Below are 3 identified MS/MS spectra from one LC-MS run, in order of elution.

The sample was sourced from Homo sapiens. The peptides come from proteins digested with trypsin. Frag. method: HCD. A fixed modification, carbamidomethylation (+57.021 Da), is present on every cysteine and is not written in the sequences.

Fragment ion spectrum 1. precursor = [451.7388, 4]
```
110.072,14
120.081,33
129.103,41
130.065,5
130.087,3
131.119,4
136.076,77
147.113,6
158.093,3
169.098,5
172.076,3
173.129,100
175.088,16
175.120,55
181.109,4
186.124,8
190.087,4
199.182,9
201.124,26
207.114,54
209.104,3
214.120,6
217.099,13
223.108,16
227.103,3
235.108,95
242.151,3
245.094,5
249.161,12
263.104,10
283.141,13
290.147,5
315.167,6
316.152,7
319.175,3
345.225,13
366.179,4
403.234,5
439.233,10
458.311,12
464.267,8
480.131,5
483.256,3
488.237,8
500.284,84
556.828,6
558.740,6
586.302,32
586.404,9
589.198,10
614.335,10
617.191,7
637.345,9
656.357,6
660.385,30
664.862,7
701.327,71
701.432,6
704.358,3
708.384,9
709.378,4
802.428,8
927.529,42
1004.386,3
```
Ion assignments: 175.120 is y1+ +R, 345.225 is y3+ +GI, 458.311 is y4+ +L, 586.404 is y5+ +K, 701.432 is y6+ +D, 927.529 is y8+ +PE, 464.267 is y8++, 556.828 is y10++ +GK, 614.335 is y11++ +N[Deamidated], 664.862 is y12++ +T, 263.104 is b2+ +DF, 158.093 is y1-NH3+, 656.357 is y12-NH3++, 245.094 is b2-H2O+, 235.108 is a2+, 214.120 is int. GGV, 315.167 is int. GGVT, 316.152 is int. VTN[Deamidated], 120.081 is imm F
Peptide: DFGGVTN[Deamidated]GKPEDKLGIR
Posterior probability: 0.99
Runners-up: none found
Theoretical neutral mass: 1802.9163 Da
Share of listed intensity explained: 31%

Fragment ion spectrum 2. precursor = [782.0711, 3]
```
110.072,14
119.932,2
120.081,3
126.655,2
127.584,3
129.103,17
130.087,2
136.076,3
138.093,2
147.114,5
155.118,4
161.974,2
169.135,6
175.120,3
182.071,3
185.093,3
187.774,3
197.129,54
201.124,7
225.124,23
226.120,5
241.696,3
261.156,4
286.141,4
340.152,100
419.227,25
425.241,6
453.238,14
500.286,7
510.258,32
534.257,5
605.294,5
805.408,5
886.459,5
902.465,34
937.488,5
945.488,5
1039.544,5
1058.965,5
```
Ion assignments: 147.114 is y1+ +K, 261.156 is y2+ +N, 419.227 is y4+ +SA, 534.257 is y5+ +D, 605.294 is y6+ +A, 805.408 is y8+ +SL, 902.465 is y9+ +P, 937.488 is y19++, 129.103 is y1-H2O+, 130.087 is y1-NH3+, 225.124 is b2-H2O+, 340.152 is b3-H2O+, 453.238 is b4-H2O+, 510.258 is b5-H2O+, 185.093 is int. PS, 201.124 is int. SL, 286.141 is int. DLG, 110.072 is imm H
Peptide: [Acetyl]-TVDLGLTGNHGVVHPSLADSANK
Posterior probability: 0.90
Runners-up: none found
Theoretical neutral mass: 2343.1819 Da
Share of listed intensity explained: 70%

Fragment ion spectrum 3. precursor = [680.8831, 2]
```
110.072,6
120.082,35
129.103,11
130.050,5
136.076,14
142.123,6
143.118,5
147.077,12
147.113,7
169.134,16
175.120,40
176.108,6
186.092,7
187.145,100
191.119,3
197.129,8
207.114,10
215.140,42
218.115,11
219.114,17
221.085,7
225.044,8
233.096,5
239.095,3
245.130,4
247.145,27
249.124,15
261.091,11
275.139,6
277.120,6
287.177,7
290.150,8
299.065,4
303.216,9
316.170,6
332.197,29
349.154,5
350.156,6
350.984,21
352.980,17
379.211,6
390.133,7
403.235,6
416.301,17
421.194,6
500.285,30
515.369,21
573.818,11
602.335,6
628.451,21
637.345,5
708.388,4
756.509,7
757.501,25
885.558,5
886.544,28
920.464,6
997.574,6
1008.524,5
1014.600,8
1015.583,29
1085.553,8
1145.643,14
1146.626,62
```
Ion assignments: 175.120 is y1+ +R, 303.216 is y2+ +K, 416.301 is y3+ +L, 515.369 is y4+ +V, 628.451 is y5+ +L, 757.501 is y6+ +Q[Deamidated], 886.544 is y7+ +E, 1015.583 is y8+ +E, 1146.626 is y9+ +M, 573.818 is y9++, 215.140 is b2+ +TI, 997.574 is y8-H2O+, 197.129 is b2-H2O+, 187.145 is a2+, 233.096 is int. ME-CO, 261.091 is int. ME, 390.133 is int. MEE
Peptide: TIMEEQ[Deamidated]LVLKR
Posterior probability: 0.99
Runners-up: none found
Theoretical neutral mass: 1359.7432 Da
Share of listed intensity explained: 49%